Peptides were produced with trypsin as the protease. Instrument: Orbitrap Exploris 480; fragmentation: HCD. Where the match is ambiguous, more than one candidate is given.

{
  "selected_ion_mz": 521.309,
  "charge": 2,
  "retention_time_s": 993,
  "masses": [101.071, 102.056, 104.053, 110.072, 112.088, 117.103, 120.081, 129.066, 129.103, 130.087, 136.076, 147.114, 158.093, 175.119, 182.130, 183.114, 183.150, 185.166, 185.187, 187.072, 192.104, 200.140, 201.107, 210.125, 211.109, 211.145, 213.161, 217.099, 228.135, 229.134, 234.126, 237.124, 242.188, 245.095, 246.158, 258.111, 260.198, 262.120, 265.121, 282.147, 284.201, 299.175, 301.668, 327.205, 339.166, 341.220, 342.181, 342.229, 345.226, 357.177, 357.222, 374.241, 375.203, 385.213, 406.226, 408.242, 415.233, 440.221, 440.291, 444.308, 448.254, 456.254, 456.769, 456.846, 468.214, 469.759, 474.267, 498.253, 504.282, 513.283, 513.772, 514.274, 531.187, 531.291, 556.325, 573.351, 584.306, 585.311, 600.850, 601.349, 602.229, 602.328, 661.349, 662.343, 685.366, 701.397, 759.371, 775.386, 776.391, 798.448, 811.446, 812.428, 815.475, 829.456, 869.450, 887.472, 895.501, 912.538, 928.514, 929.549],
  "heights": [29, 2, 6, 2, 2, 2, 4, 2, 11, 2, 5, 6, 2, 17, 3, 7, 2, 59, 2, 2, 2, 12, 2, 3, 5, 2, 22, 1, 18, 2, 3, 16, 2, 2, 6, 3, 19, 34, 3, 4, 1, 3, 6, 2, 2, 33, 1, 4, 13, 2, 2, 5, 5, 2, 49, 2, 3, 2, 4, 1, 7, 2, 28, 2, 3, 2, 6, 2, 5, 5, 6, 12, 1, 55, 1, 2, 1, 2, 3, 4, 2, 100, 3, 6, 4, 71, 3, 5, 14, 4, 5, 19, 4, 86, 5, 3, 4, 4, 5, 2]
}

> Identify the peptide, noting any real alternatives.
LVQVAGEVAR
Match confidence: 99%

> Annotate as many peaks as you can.
602.328,y6
829.456,y8
701.397,y7
185.166,a2
531.291,y5
406.226,y8-H2O++
341.220,b3
101.071,immonium Q
213.161,b2
812.428,y8-NH3
228.135,VQ internal
175.119,y1
345.226,y3
200.140,VQ-CO internal
301.668,y6++
246.158,y2
474.267,y4
513.283,y5-H2O
811.446,y8-H2O
440.291,b4
258.111,AGE internal
299.175,QVA internal
415.233,y8++
327.205,VQV internal
357.177,VAGE internal
158.093,y1-NH3
112.088,immonium R-NH3
129.066,AG internal
187.072,GE internal
102.056,immonium E
456.254,y4-H2O

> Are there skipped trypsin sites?
The peptide contains none.

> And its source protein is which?
CoA-binding domain-containing protein (GFC01_09695, A0A6N7ISN8, Desulfofundulus thermobenzoicus), residues 228 to 237.